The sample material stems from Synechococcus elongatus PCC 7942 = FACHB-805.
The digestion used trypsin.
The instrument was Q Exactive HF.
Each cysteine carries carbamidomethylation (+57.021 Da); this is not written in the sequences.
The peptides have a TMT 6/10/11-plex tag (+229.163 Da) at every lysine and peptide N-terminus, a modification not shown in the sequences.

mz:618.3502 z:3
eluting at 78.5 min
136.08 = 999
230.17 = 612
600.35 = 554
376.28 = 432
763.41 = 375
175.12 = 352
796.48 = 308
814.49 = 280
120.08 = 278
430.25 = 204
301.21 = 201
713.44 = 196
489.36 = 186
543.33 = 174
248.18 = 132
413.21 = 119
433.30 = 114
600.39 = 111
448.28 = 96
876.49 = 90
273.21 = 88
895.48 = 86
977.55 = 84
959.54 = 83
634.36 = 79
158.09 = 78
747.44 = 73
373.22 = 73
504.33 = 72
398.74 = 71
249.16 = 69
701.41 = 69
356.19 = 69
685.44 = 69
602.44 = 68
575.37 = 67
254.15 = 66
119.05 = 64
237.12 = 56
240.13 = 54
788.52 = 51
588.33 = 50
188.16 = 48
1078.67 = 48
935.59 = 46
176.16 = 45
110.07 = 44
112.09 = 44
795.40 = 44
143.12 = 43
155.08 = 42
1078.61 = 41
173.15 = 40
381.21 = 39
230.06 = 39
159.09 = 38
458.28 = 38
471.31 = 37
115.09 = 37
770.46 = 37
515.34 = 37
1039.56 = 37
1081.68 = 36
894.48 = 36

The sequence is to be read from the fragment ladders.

Precursor record: m/z 618.3502 | charge 3+ | neutral mass 1852.029 Da.

y ions in order from the C-terminus, measured from water plus a proton (19.018):
y1 175.12: +156.10 = R
y3 373.22: +198.10 = perhaps P + T (order unknown)
y? 763.41: +390.19 = an unresolved gap
y? 876.49: +113.08 = L/I
y? 1039.56: +163.07 = Y
Difference between MH+ and the last y ion: 813.48 = an unresolved gap

b ladder (N-terminus first), start = proton (1.007):
b1 301.21: +300.20 = A with the terminal +229.16
b2 430.25: +129.04 = E
b3 543.33: +113.08 = L/I
b4 600.35: +57.02 = G
b5 713.44: +113.09 = L/I
b6 814.49: +101.05 = T
b7 977.55: +163.06 = Y

These steps get as far as AELGLTYL[gap 390.19][gap 198.10]R, leaving the gaps open. I and L are not distinguished.

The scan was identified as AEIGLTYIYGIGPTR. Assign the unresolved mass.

Gap 390.19 -> YGIG (390.190)
Gap 198.10 -> PT (198.100)
Peptide mass: 1852.030 Da (calculated).

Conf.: almost certain, 99%
Assignments:
175.12,y1
373.22,y3
763.41,y7
876.49,y8
1039.56,y9
301.21,b1
430.25,b2
543.33,b3
600.35,b4
713.44,b5
814.49,b6
977.55,b7
158.09,y1-NH3
356.19,y3-NH3
413.21,y4-NH3
796.48,b6-H2O
959.54,b7-H2O
273.21,a1
515.34,a3
685.44,a5
155.08,int. GP
112.09,imm. R-NH3
136.08,imm. Y
230.17,whole tag